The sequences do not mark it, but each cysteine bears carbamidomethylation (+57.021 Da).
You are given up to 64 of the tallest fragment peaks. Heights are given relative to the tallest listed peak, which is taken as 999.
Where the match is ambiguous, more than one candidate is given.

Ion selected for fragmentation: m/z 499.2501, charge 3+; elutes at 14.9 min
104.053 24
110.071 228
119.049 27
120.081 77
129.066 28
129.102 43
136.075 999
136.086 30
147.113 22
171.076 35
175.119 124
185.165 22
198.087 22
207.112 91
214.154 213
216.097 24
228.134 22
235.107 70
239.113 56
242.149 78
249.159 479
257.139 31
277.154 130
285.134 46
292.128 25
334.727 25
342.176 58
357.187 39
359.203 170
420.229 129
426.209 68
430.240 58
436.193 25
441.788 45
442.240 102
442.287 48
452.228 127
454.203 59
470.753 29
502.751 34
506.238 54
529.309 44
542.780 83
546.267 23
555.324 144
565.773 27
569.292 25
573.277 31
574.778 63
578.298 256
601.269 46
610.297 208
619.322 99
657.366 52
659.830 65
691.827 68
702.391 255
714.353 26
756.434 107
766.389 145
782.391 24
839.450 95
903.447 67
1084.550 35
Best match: IYAGSTHFLM(+15.99)PSR - secure
Calculated mass: 1494.7289 Da; Explained intensity: 80%; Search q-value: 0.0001; Protein match: Glycogen synthase (glgA, B5YA13); Protein positions: 355-367; Order taken from the database: P11-S12
Peaks accounted for:
104.053 24 imm. M
110.071 228 imm. H
119.049 27 n/a
120.081 77 imm. F
129.066 28 int AG
129.102 43 n/a
136.075 999 imm. Y
136.086 30 n/a
147.113 22 n/a
171.076 35 n/a
175.119 124 y1
185.165 22 n/a
198.087 22 int AGS-18
207.112 91 int YA-28
214.154 213 n/a
216.097 24 int AGS
228.134 22 n/a
235.107 70 int YA
239.113 56 int TH
242.149 78 n/a
249.159 479 a2
257.139 31 int HF-28
277.154 130 b2
285.134 46 int HF
292.128 25 int YAG
334.727 25 n/a
342.176 58 y3-17
357.187 39 n/a
359.203 170 y3
420.229 129 y7-64^2+
426.209 68 n/a
430.240 58 n/a
436.193 25 n/a
441.788 45 n/a
442.240 102 y4-64
442.287 48 n/a
452.228 127 y7^2+
454.203 59 n/a
470.753 29 y8-64^2+
502.751 34 y8^2+
506.238 54 y4
529.309 44 n/a
542.780 83 y10-64^2+
546.267 23 y9^2+
555.324 144 y5-64
565.773 27 y10-18^2+
569.292 25 n/a
573.277 31 n/a
574.778 63 y10^2+
578.298 256 y11-64^2+
601.269 46 n/a
610.297 208 y11^2+
619.322 99 y5
657.366 52 n/a
659.830 65 y12-64^2+
691.827 68 y12^2+
702.391 255 y6-64
714.353 26 n/a
756.434 107 n/a
766.389 145 y6
782.391 24 n/a
839.450 95 y7-64
903.447 67 y7
1084.550 35 y10-64

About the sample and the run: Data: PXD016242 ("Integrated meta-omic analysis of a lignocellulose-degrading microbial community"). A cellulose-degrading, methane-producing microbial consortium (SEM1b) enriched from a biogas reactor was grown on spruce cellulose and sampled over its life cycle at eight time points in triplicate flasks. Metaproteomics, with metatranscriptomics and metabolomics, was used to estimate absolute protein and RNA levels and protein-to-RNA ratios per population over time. Proteolysis: trypsin. Note that the data were acquired on Q Exactive with HCD fragmentation.